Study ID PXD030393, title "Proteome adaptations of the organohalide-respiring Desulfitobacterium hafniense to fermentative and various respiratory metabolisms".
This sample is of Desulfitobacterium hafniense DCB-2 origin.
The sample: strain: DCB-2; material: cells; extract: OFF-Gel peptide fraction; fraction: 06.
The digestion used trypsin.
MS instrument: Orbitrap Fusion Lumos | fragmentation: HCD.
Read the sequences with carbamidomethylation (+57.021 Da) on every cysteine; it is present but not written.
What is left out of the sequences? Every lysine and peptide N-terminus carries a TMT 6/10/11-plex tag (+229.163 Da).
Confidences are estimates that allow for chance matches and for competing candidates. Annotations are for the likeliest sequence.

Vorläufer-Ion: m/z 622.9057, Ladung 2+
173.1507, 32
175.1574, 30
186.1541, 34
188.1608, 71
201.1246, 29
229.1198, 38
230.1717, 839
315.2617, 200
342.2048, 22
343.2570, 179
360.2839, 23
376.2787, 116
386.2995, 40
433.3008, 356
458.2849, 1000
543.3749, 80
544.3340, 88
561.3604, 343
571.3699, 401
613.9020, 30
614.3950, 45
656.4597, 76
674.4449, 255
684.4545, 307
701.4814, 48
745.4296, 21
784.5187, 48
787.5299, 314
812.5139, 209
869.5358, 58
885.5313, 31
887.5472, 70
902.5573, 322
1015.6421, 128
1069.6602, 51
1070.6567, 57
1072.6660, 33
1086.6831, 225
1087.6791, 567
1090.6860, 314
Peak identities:
376.2787,y1 +K
433.3008,y2 +G
561.3604,y3 +Q
674.4449,y4 +L
787.5299,y5 +L
902.5573,y6 +D
343.2570,b1 +I
458.2849,b2 +D
571.3699,b3 +L
684.4545,b4 +L
812.5139,b5 +Q
869.5358,b6 +G
544.3340,y3-NH3
885.5313,y6-NH3
315.2617,a1
543.3749,a3
656.4597,a4
784.5187,a5
613.9020,p-H2O^2
614.3950,p-NH3^2
201.1246,DL-CO internal
229.1198,DL internal
342.2048,DLL internal
230.1717,tag ion
Proposed sequence: IDLLQGK, 99%
Modifications: only the fixed ones | Formula: C51[13C]8H103N11[15N]2O15 | Theoretical neutral mass: 1243.7906 Da | Precursor error: +5.0 ppm | Cleavages seen: 6 of 6 | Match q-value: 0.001 | Observed mass: 1243.797 Da | Order not fixed by the main ion series: none